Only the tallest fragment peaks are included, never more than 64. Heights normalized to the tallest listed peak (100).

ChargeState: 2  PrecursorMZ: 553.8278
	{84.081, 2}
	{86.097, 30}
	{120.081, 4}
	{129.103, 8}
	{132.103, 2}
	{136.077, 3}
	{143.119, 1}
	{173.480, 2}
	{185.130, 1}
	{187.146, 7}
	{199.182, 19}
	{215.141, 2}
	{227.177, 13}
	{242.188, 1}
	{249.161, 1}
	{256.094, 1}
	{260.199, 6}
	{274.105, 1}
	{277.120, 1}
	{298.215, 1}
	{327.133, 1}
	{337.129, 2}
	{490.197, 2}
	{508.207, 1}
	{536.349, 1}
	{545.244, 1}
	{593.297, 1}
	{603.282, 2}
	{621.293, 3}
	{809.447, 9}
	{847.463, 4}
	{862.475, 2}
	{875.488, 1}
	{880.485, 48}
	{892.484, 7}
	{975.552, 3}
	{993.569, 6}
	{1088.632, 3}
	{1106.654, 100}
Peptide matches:
* LLAGSEYLKL (99%)
Modifications: none; Theoretical neutral mass: 1105.6383 Da; Mass error: +2.5 ppm; Share of listed intensity explained: 84%; Cleavages seen: 6 of 9; Species: Homo sapiens; Neutral mass: 1105.641 Da
Marked peaks: 1106.654 precursor | 880.485 y8 | 86.097 imm. L/I | 199.182 a2 | 227.177 b2 | 809.447 y7 | 260.199 y2 | 993.569 y9 | 847.463 b8 | 136.077 imm. Y | 975.552 b9 | 84.081 imm. K-NH3 | 132.103 y1 | 862.475 y8-H2O | 242.188 y2-H2O | 298.215 b3 | 274.105 internal GSE | 256.094 internal GSE-H2O | 185.130 internal LA | 536.349 y4

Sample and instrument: The specimen is from Homo sapiens. The sample: run type: fraction series; strain: SK-N-MC expressing HLA-A*02:01; material: cells; health: Ewing sarcoma; treatment: untreated; extract: HLA class I peptides (bb7.2 immunoprecipitation); fraction: 8. Take into account that no protease digestion was applied to these peptides. Instrument of acquisition: Orbitrap Fusion.